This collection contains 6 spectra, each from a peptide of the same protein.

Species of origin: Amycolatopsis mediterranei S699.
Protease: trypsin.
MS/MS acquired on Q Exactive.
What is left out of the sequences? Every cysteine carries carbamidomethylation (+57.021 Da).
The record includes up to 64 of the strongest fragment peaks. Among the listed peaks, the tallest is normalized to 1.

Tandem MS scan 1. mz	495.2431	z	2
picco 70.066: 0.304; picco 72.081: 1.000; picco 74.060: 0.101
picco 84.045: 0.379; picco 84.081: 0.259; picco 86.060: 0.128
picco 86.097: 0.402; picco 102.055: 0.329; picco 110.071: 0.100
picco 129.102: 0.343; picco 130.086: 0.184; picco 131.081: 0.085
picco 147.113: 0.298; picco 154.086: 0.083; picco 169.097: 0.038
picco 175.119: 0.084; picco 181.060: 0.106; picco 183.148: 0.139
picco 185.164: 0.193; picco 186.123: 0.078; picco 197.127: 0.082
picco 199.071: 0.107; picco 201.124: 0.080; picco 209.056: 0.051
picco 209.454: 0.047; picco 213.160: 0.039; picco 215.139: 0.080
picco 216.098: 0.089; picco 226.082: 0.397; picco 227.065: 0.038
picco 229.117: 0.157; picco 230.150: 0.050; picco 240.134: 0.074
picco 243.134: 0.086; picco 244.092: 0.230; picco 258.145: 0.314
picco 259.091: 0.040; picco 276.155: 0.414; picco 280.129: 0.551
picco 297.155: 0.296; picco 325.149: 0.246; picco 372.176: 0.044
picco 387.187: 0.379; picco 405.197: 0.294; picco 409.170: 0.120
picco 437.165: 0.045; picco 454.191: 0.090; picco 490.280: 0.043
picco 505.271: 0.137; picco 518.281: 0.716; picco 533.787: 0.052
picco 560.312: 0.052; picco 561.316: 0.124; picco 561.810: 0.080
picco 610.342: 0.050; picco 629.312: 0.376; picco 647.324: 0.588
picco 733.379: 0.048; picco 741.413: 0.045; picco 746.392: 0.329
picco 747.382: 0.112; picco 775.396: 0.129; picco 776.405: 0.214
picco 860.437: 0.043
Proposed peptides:
1. ENVELEEK (prob. 0.99)
Fragment assignments: 72.081 imm. V, 518.281 y4, 647.324 y5, 276.155 y2, 86.097 imm. L/I, 226.082 b2-H2O, 84.045 imm. E-H2O, 387.187 y3-H2O, 629.312 y5-H2O, 129.102 y1-H2O, 746.392 y6, 102.055 a1, 258.145 y2-H2O, 147.113 y1, 405.197 y3, 84.081 imm. K-NH3, 325.149 b3-H2O, 244.092 b2, 130.086 y1-NH3, 229.117 int VE, 454.191 b4-H2O, 216.098 a2, 243.134 int EL, 201.124 int VE-CO, 215.139 int EL-CO, 372.176 int ELE, 860.437 y7, 259.091 int EE, 227.065 b2-NH3

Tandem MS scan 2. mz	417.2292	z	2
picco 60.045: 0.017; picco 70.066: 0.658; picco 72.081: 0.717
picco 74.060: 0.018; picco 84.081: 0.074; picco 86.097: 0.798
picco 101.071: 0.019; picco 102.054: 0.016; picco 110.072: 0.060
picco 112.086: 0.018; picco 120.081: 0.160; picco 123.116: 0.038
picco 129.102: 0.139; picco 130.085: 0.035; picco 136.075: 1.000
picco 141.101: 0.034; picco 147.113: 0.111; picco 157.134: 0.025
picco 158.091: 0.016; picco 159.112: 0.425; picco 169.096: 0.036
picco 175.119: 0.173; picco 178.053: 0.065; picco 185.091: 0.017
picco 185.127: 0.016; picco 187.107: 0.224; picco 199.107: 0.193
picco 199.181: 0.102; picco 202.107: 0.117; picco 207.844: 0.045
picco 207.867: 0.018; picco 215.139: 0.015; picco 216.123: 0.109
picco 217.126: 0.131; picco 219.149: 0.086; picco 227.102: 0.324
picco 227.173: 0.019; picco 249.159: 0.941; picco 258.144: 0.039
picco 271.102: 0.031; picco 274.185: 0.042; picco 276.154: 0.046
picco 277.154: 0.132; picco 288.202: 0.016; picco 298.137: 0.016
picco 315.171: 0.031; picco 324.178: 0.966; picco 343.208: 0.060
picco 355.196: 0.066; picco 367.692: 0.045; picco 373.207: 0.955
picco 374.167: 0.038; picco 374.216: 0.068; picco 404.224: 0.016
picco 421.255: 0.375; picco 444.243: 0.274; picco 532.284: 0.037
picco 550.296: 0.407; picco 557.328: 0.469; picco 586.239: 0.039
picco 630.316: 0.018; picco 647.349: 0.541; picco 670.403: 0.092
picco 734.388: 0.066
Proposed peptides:
1. VSPEFVR (prob. 0.99)
Fragment assignments: 324.178 y5^2, 72.081 imm. V, 70.066 imm. P, 647.349 y5, 159.112 a2, 550.296 y4, 421.255 y3, 227.102 int PE, 187.107 b2, 199.107 int PE-CO, 175.119 y1, 120.081 imm. F, 734.388 y6, 367.692 y6^2, 274.185 y2, 374.167 int PEF, 532.284 y4-H2O, 169.096 b2-H2O, 315.171 y5-H2O^2, 112.086 imm. R-NH3, 60.045 imm. S, 185.091 int SP, 404.224 y3-NH3, 102.054 imm. E, 158.091 y1-NH3

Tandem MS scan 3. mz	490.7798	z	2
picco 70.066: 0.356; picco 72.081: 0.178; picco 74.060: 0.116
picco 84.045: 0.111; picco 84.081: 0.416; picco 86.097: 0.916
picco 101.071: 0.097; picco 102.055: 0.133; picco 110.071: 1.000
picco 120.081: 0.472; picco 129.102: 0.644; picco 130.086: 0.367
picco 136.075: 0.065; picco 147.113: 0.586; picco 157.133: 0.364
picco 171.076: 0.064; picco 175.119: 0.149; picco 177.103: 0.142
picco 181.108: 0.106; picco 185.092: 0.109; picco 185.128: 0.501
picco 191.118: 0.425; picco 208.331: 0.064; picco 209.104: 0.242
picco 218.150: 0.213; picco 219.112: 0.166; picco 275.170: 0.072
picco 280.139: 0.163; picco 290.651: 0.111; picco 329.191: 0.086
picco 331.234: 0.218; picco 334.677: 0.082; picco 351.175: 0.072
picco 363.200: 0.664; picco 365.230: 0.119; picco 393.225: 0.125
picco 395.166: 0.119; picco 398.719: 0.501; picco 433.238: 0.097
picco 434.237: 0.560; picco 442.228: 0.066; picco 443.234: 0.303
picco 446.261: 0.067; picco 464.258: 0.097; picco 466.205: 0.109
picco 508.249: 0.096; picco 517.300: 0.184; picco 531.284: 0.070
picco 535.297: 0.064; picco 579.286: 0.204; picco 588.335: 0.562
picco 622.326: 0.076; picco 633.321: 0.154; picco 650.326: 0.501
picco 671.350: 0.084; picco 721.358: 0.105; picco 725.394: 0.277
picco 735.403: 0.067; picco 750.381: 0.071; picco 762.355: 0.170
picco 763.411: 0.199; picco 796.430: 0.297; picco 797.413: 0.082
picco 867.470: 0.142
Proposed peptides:
1. IAAHAADLAK (prob. 0.99)
Fragment assignments: 110.071 imm. H, 86.097 imm. L/I, 363.200 y7^2, 129.102 y1-H2O, 147.113 y1, 588.335 y6, 434.237 y9^2, 185.128 b2, 398.719 y8^2, 650.326 b7, 84.081 imm. K-NH3, 130.086 y1-NH3, 157.133 a2, 796.430 y8, 725.394 y7, 209.104 int AH, 331.234 y3, 218.150 y2, 763.411 b8, 517.300 y5, 280.139 int AAH, 867.470 y9, 393.225 b4, 365.230 a4, 395.166 int HAAD, 181.108 int AH-CO, 464.258 b5, 622.326 a7, 351.175 int AAHA, 446.261 y4, 535.297 b6

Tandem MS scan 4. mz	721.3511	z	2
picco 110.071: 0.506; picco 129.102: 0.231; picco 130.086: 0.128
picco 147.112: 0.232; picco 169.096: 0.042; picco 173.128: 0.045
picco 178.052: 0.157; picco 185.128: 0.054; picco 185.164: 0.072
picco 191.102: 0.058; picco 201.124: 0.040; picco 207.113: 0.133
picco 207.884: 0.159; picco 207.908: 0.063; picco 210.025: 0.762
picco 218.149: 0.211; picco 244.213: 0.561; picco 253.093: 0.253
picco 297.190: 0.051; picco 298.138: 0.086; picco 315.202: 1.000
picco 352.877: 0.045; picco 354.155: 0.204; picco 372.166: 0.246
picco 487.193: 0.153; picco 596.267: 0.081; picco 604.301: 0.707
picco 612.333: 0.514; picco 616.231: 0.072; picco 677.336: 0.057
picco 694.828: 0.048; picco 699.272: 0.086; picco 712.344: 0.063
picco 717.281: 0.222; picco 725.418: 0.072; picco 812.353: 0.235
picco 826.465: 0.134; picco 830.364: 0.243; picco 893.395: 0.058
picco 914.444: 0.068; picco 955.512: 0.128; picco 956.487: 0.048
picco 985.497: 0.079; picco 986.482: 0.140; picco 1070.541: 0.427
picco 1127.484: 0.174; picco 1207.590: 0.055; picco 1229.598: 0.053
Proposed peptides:
1. SFHDETLPAEPAK (prob. 0.99)
Fragment assignments: 315.202 y3, 604.301 y11^2, 612.333 y6, 110.071 imm. H, 1070.541 y10, 253.093 int HD, 372.166 b3, 830.364 b7, 812.353 b7-H2O, 147.112 y1, 129.102 y1-H2O, 717.281 b6, 218.149 y2, 354.155 b3-H2O, 487.193 b4, 826.465 y8, 207.113 a2, 955.512 y9, 130.086 y1-NH3, 298.138 int PAE, 699.272 b6-H2O, 616.231 b5, 725.418 y7, 712.344 precursor-H2O^2, 1207.590 y11, 297.190 y3-H2O, 169.096 int PA, 201.124 y2-NH3

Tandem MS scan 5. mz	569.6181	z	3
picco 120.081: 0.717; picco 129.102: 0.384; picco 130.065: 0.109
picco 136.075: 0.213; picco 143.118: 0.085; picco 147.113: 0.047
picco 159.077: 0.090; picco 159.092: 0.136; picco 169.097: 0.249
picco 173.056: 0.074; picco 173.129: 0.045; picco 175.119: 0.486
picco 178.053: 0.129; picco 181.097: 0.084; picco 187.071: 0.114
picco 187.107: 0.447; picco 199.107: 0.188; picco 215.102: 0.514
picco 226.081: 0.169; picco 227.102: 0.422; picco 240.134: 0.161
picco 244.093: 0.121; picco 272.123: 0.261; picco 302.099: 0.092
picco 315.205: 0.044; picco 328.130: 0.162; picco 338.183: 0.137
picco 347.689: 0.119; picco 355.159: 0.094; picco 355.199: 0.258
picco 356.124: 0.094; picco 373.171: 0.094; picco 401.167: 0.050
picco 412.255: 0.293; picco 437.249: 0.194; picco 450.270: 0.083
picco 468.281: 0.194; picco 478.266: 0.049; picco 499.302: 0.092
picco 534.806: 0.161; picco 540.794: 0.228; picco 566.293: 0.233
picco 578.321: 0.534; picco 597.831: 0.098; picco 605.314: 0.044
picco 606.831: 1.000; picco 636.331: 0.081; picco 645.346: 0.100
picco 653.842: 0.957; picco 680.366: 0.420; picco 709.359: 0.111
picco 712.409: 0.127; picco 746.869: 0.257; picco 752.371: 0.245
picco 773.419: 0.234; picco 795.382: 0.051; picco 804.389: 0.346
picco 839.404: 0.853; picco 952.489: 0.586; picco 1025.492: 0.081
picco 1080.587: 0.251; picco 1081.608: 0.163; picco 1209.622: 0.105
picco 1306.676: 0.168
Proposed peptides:
1. VDGEPEKLSWEVYR (prob. 0.99)
Fragment assignments: 653.842 y10^2, 839.404 y6, 952.489 y7, 215.102 b2, 175.119 y1, 187.107 a2, 227.102 int EP, 804.389 y13^2, 272.123 b3, 355.199 int PEK, 746.869 y12^2, 1080.587 y8, 752.371 y5, 566.293 y4, 540.794 y8^2, 136.075 imm. Y, 437.249 y3, 468.281 int PEKL, 199.107 int EP-CO, 1306.676 y10, 338.183 y2, 159.092 imm. W, 187.071 int GE, 709.359 y11-H2O^2, 1209.622 y9, 373.171 a4, 302.099 int DGE, 159.077 int GE-CO, 173.056 int DG, 795.382 y13-H2O^2, 401.167 b4, 605.314 y9^2

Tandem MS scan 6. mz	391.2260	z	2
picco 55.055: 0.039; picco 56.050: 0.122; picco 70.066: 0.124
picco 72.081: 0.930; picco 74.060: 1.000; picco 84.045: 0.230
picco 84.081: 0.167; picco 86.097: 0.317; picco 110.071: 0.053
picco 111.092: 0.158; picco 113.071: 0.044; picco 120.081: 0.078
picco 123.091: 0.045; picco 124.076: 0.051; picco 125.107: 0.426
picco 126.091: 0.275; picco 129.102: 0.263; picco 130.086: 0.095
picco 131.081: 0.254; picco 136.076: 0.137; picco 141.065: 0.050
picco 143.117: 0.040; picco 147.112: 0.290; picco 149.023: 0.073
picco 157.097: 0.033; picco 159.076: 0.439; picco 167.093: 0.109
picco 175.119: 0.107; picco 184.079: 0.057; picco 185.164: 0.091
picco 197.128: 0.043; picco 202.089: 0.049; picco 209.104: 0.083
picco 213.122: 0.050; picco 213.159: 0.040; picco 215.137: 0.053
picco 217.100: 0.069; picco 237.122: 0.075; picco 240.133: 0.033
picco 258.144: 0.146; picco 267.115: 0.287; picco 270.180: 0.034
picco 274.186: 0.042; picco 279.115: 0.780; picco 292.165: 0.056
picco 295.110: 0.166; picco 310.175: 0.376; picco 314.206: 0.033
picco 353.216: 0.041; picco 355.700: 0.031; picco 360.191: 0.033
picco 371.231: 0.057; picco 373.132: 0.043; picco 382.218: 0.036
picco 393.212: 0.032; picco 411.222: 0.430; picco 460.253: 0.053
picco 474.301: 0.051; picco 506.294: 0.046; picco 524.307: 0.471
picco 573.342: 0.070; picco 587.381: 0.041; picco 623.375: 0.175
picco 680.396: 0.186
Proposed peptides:
1. TGVITYK (prob. 0.99)
Fragment assignments: 74.060 a1, 72.081 imm. V, 524.307 y4, 159.076 b2, 411.222 y3, 310.175 y2, 86.097 imm. L/I, 147.112 y1, 129.102 y1-H2O, 131.081 a2, 680.396 y6, 623.375 y5, 84.081 imm. K-NH3, 258.144 b3, 136.076 imm. Y, 130.086 y1-NH3, 185.164 int VI-CO, 371.231 b4, 292.165 y2-H2O, 215.137 int IT, 141.065 b2-H2O, 506.294 y4-H2O, 197.128 int IT-H2O, 353.216 b4-H2O, 213.159 int VI, 382.218 precursor-H2O^2, 270.180 int GVI, 240.133 b3-H2O, 314.206 int VIT, 157.097 int GV, 393.212 y3-H2O

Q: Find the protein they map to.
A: Phosphomethylpyrimidine synthase (thiC, A0A9R0P6K7).

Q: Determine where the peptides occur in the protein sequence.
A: VSPEFVR (97-103), VDGEPEKLSWEVYR (202-215), ENVELEEK (344-351), TGVITYK (411-417), IAAHAADLAK (418-427), SFHDETLPAEPAK (463-475).

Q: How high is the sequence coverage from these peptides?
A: Sequence coverage: 59/536 residues, 11%.